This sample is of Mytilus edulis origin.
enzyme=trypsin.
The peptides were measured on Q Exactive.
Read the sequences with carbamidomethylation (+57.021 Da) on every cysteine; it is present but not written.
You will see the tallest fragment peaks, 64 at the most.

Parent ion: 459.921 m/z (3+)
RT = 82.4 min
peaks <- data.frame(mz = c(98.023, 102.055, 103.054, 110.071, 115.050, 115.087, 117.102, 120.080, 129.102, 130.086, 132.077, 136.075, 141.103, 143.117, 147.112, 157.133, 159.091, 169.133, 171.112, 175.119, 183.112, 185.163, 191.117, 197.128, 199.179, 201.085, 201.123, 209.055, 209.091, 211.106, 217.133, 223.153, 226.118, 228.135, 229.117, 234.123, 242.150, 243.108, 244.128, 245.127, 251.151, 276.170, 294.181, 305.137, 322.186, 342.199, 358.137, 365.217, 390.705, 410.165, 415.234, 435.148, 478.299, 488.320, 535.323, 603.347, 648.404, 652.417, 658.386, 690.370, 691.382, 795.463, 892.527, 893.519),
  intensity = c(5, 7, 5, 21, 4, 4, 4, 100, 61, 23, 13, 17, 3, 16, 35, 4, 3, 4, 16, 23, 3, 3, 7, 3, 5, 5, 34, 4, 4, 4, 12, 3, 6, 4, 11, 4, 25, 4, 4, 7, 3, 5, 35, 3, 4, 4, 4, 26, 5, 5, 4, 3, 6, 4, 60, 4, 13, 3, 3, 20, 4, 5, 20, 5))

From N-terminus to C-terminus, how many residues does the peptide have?
The peptide has 12 residues.

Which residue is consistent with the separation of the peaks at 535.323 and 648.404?
Subtraction gives 113.081, which matches the residue mass of leucine or isoleucine (L/I) (113.084).

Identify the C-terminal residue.
K, that is, lysine.

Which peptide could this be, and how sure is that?
- NQDKPFIGLAFK (99%)

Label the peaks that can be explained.
120.080	F immonium
129.102	y1-H2O
130.086	y1-NH3
143.117	internal IG-CO
147.112	y1
171.112	internal IG
183.112	y3++
217.133	internal PF-CO
242.150	internal GLA
243.108	b2
244.128	internal DK
245.127	internal PF
276.170	y2-H2O
294.181	y2
358.137	b3
365.217	y3
415.234	internal PFIG
478.299	y4
535.323	y5
648.404	y6
892.527	y8

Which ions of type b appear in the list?
b2 and b3.